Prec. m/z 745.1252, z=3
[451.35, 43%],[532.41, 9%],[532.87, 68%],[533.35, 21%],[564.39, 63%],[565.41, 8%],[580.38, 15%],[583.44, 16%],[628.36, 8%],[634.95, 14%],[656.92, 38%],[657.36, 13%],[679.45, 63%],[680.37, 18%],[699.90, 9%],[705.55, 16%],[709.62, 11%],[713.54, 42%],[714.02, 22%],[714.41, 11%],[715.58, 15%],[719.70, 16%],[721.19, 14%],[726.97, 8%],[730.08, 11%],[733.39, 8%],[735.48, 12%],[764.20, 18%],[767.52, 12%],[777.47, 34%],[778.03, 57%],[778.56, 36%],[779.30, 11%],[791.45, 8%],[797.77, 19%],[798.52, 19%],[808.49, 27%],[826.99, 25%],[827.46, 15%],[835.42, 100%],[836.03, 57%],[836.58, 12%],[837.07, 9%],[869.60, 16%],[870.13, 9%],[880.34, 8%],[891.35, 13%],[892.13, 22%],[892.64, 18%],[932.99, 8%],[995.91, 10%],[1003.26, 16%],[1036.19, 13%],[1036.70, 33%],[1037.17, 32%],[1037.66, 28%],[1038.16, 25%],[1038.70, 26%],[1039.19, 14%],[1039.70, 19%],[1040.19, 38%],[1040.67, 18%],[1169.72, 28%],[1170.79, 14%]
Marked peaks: 835.42 b9²⁺, 532.87 b4²⁺, 679.45 y3, 564.39 y2, 778.03 b8²⁺, 451.35 y1, 713.54 b7²⁺, 656.92 b6²⁺, 1169.72 y7, 808.49 y4, 892.13 b10²⁺, 680.37 y3 isotope, 583.44 b5²⁺, 1170.79 y7 isotope, 709.62 a1, 565.41 y2 isotope, 791.45 y4-NH3
Sequence: (tmtpro)-K(tmtpro)LVDTFLEDIK(tmtpro)
Match probability: 99%
Other contenders: none
PTMs: a TMTpro tag on the N-terminus, a TMTpro tag on K1 and a TMTpro tag on K11 | Molecular formula: C85[13C]21H176N16[15N]6O28 | Protein match: Alpha-1-antitrypsin (LOC701220, A0A5F8ANV5) | Residues: 150-160 | Organism: Macaca mulatta | Specificity: one end was not made by the enzyme | Order taken from the database: K1-D4

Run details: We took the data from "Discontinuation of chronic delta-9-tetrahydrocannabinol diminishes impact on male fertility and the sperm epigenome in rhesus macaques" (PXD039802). Taxon: Macaca mulatta. Proteins were subjected to digestion with trypsin. Spectrometer: Orbitrap Fusion. Expect fragment mass errors of up to 0.5 m/z.